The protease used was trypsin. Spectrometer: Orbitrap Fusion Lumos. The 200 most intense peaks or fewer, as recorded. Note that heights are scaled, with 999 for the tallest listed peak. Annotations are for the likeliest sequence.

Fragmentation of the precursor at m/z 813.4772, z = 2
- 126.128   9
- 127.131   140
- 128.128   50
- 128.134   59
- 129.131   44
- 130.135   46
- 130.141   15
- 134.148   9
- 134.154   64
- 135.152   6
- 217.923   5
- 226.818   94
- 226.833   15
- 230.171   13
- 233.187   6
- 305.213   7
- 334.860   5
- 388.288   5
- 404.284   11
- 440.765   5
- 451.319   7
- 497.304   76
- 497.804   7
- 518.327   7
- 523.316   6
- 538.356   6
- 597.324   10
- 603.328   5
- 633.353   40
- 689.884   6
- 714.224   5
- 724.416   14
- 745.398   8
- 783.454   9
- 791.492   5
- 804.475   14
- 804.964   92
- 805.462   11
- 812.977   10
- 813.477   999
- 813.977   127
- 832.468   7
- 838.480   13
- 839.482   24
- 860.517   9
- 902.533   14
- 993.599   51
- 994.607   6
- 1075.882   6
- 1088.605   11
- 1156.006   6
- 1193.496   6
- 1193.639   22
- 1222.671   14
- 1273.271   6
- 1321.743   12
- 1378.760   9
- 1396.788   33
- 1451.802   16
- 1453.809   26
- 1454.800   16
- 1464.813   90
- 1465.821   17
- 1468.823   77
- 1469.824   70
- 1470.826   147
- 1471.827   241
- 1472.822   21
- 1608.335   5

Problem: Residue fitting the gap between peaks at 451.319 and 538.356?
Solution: The gap equals 87.037 and corresponds to serine (S), which has a residue mass of 87.032.

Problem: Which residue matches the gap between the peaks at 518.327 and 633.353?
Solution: The gap amounts to 115.026; the matching residue is aspartate (D) at residue mass 115.027.

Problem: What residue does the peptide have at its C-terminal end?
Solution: Lysine, written K.

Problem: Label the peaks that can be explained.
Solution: {"451.319": "y1", "538.356": "y2", "724.416": "y4", "440.765": "y5(2+)", "993.599": "y6", "497.304": "y6(2+)", "1222.671": "y8", "404.284": "b1", "518.327": "b2", "633.353": "b3", "902.533": "b5", "1088.605": "b7", "603.328": "y8-NH3(2+)", "804.475": "precursor-H2O(2+)", "804.964": "precursor-NH3(2+)", "813.477": "precursor(2+)", "305.213": "cleaved tag", "126.128": "tag reporter", "127.131": "tag reporter", "128.128": "tag reporter", "128.134": "tag reporter", "129.131": "tag reporter", "130.135": "tag reporter", "130.141": "tag reporter", "134.148": "tag reporter", "134.154": "tag reporter", "135.152": "tag reporter", "497.804": "y6(2+) M+1", "805.462": "precursor-NH3(2+) M+1", "813.977": "precursor(2+) M+1", "994.607": "y6 M+1"}

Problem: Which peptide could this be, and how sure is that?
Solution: [TMTpro]-VNDLRGESK[TMTpro]
ID confidence: 0.99

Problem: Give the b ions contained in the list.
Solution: b1, b2, b3, b5 and b7.

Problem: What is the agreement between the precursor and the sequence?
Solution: Theoretical m/z 813.4770; mass error +0.3 ppm.

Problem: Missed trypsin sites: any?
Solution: The enzyme failed to cut after R5, giving a count of 1.

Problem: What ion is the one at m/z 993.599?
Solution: Peak at m/z 993.599, assigned y6: the last 6 residues (LRGESK), charge 1+.